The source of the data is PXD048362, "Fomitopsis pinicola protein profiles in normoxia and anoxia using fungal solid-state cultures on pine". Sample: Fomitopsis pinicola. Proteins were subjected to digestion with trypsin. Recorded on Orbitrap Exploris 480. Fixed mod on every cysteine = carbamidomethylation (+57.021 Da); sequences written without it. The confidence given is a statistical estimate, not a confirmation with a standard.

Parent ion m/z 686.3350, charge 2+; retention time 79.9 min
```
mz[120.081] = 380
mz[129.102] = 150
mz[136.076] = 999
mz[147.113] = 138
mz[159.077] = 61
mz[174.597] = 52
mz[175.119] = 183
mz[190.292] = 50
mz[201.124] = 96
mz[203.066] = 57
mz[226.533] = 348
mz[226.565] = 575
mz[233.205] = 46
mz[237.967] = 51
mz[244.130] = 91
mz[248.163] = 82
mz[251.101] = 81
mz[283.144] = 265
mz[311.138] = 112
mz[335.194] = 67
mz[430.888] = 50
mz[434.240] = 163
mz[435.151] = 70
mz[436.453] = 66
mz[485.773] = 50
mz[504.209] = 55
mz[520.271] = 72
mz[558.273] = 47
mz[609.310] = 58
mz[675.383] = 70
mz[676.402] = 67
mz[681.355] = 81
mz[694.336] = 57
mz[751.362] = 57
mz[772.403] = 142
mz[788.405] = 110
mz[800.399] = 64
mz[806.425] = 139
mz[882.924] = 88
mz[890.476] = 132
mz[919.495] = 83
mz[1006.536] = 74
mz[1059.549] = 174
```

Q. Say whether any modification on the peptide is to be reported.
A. None.

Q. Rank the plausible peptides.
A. SDYSLMAAVWTK
Est. probability: 0.99

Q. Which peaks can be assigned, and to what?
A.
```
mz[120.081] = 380 unassigned
mz[129.102] = 150 y_1-H2O
mz[136.076] = 999 Y immonium
mz[147.113] = 138 y_1
mz[159.077] = 61 unassigned
mz[174.597] = 52 unassigned
mz[175.119] = 183 unassigned
mz[190.292] = 50 unassigned
mz[201.124] = 96 unassigned
mz[203.066] = 57 b_2
mz[226.533] = 348 unassigned
mz[226.565] = 575 unassigned
mz[233.205] = 46 unassigned
mz[237.967] = 51 unassigned
mz[244.130] = 91 unassigned
mz[248.163] = 82 y_2
mz[251.101] = 81 unassigned
mz[283.144] = 265 unassigned
mz[311.138] = 112 unassigned
mz[335.194] = 67 unassigned
mz[430.888] = 50 unassigned
mz[434.240] = 163 y_3
mz[435.151] = 70 b_4-H2O
mz[436.453] = 66 unassigned
mz[485.773] = 50 unassigned
mz[504.209] = 55 unassigned
mz[520.271] = 72 unassigned
mz[558.273] = 47 unassigned
mz[609.310] = 58 unassigned
mz[675.383] = 70 y_6
mz[676.402] = 67 unassigned
mz[681.355] = 81 unassigned
mz[694.336] = 57 unassigned
mz[751.362] = 57 unassigned
mz[772.403] = 142 unassigned
mz[788.405] = 110 y_7-H2O
mz[800.399] = 64 unassigned
mz[806.425] = 139 y_7
mz[882.924] = 88 unassigned
mz[890.476] = 132 unassigned
mz[919.495] = 83 y_8
mz[1006.536] = 74 y_9
mz[1059.549] = 174 unassigned
```

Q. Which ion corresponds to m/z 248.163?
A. m/z 248.163 represents y_2, namely the last 2 residues (TK), charge 1+.

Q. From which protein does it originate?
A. ALDH-like protein (DAEQUDRAFT_813810, A0A165MSG5, Daedalea quercina), residues 408 to 419; number of other genes with the same peptide: 2.